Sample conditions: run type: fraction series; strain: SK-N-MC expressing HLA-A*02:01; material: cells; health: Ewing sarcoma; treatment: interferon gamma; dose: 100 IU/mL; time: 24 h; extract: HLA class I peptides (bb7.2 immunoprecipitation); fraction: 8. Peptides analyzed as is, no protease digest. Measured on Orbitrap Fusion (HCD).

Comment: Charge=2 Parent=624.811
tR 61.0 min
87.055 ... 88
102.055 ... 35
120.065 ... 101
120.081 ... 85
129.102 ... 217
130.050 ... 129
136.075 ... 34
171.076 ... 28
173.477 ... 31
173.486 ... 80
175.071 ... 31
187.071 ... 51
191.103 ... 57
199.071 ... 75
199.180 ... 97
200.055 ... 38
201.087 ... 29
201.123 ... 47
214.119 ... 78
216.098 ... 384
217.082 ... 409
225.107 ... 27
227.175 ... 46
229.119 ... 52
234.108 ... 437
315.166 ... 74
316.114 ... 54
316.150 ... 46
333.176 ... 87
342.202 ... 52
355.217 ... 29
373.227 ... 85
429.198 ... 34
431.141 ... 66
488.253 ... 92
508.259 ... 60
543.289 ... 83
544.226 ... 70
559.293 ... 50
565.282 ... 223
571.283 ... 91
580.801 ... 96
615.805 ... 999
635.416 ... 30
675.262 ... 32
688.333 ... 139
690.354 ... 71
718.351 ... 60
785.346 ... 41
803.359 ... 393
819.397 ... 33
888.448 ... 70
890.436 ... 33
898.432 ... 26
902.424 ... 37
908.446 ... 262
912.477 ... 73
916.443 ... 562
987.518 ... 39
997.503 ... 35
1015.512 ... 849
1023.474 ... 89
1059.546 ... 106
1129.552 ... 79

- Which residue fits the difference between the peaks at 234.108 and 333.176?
  Gap: 99.068 | Match: valine (V) | Residue mass: 99.068

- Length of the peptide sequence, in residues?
  Number of residues: 11.

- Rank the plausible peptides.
  KMLDAEDIVNT, confident, 99%

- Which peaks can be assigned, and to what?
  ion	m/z
y1	120.065
y2	234.108
y3	333.176
b3	373.227
b4	488.253
b5	559.293
b6	688.333
b7	803.359
b8	916.443
b9	1015.512
b9(2+)	508.259
b10	1129.552
b10(2+)	565.282
y1-H2O	102.055
y2-H2O	216.098
y2-NH3	217.082
y3-H2O	315.166
y3-NH3	316.150
b3-H2O	355.217
b7-H2O	785.346
b8-H2O	898.432
b9-H2O	997.503
a8	888.448
a9	987.518
precursor-H2O(2+)	615.805
internal DA	187.071
internal AE	201.087
internal LD-CO	201.123
internal VN	214.119
internal LD	229.119
internal DAE	316.114
internal LDAE	429.198
internal DAED	431.141
imm(N)	87.055

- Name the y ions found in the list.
  y1, y2 and y3.

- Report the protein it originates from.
  Alpha-actinin-2 (ACTN2, P35609), residues 227 to 237; the same sequence is also encoded elsewhere (other genes: 2).

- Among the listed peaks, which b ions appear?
  b3, b4, b5, b6, b7, b8, b9 and b10.